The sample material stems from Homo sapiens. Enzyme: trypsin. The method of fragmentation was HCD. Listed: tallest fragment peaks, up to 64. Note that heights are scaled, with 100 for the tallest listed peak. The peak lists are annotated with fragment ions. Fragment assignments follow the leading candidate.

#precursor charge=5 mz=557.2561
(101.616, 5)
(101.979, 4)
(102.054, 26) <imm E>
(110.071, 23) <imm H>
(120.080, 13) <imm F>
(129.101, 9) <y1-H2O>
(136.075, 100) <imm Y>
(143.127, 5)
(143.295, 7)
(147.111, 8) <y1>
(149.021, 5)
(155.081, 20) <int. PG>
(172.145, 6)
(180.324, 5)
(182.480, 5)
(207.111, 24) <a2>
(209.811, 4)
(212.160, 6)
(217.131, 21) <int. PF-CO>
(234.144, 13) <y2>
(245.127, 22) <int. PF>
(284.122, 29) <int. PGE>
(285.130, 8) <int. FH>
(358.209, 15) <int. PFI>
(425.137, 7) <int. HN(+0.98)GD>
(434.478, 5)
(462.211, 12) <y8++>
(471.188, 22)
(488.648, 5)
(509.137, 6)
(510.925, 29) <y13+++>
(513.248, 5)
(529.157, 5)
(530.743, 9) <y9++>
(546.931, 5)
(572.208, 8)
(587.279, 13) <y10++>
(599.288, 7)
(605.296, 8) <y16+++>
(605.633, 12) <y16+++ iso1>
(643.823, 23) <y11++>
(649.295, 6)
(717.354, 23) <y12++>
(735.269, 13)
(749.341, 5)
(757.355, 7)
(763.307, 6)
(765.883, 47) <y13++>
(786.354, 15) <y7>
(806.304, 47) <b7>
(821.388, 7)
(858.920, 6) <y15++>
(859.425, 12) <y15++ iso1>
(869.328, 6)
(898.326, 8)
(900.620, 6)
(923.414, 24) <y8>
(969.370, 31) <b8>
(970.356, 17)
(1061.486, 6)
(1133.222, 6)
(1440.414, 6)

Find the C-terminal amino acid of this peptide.
Lysine (K)

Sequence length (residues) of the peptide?
The peptide is 24 residues long.

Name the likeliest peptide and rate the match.
AYFHN(+0.98)GDYPGEPFILHHSTSYNSK
Probability correct: 0.99

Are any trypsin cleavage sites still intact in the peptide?
Zero missed sites.

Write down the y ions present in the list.
y1, y2, y7, y8, y9, y10, y11, y12, y13, y15 and y16.